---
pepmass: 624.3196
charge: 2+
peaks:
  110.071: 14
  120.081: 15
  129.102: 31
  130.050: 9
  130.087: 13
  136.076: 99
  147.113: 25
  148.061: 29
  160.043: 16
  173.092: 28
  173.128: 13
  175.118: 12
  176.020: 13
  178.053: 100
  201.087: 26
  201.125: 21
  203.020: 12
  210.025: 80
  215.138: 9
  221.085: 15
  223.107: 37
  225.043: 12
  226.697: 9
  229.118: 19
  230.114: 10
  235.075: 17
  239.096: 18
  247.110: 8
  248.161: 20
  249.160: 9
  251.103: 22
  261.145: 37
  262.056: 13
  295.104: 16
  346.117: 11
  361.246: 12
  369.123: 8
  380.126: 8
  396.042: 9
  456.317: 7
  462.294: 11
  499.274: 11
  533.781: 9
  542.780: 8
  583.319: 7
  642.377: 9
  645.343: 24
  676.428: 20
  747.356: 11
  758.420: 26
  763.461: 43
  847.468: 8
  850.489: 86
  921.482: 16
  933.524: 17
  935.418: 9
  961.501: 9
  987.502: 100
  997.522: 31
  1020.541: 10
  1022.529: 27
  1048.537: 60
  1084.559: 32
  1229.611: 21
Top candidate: YSM(ox)SSTLTLTK
Confidence in the match: strong, 90%
Alternative assignments: none close
Mods: oxidation on M3 | Formula: C53H90N12O20S | Intensity explained: 36% | Observed mass: 1246.625 Da | Termini: one end was not made by the enzyme
Marked peaks:
- 129.102: y1-H2O
- 130.087: y1-NH3
- 136.076: immonium Y
- 147.113: y1
- 223.107: a2
- 248.161: y2
- 251.103: b2
- 361.246: y3
- 380.126: b3-H2O
- 462.294: y4
- 499.274: y9++
- 533.781: y10-H2O++
- 542.780: y10++
- 676.428: y6
- 763.461: y7
- 850.489: y8
- 933.524: y9-CH4SO
- 997.522: y9
- 1084.559: y10

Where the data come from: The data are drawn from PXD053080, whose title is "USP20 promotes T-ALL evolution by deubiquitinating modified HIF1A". The analysed material came from Homo sapiens. Sample conditions: material: cell lysate immunoprecipitate; genotype: USP20-Flag overexpression; treatment: anti-Flag (USP20-Flag) pull-down. Enzyme: trypsin. Instrument for these spectra: Orbitrap Exploris 480. Processing: isotope clusters collapsed and converted to charge 1; other peaks left as measured.